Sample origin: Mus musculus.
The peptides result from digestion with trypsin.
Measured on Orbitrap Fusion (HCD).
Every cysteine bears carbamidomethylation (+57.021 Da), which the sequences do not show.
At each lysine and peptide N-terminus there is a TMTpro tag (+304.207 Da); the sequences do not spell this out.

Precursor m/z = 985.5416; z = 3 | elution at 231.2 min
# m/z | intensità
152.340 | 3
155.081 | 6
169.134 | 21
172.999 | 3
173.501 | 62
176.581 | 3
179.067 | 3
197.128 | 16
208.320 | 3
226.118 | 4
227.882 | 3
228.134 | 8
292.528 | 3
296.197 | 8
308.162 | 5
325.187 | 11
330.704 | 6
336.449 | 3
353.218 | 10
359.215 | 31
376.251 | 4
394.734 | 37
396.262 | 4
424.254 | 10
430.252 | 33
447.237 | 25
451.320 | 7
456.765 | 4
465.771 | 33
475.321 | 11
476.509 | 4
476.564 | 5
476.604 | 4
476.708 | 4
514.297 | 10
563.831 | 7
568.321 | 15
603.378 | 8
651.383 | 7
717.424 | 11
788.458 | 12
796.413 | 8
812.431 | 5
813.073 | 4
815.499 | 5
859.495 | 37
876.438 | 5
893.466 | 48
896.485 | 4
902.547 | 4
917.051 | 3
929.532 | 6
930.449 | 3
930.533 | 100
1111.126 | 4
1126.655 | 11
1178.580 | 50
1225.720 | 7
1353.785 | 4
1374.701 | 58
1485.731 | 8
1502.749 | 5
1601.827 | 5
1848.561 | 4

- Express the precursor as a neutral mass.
  2953.603 Da; that is (m/z − 1.00728) times 3.

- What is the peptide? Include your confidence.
  AVQGGAAAPVVGAVQPVPGMPPMPQAPR
Assignment confidence: high, 99%

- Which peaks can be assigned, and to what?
  155.081: int PG, 169.134: int PV-CO, 197.128: int PV, 226.118: int QP, 228.134: int VQ, 296.197: int PVV, 325.187: int VQP, 353.218: int PVVG, 376.251: b1, 424.254: int VQPV, 447.237: y8++, 475.321: b2, 568.321: y5, 603.378: b3, 717.424: b5, 788.458: b6, 796.413: y7, 859.495: b7, 876.438: y8-NH3, 893.466: y8, 930.533: b8, 1126.655: b10, 1178.580: y11, 1225.720: b11, 1353.785: b13, 1374.701: y13, 1485.731: y14-NH3, 1502.749: y14, 1601.827: y15

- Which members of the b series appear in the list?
  b1, b2, b3, b5, b6, b7, b8, b10, b11 and b13.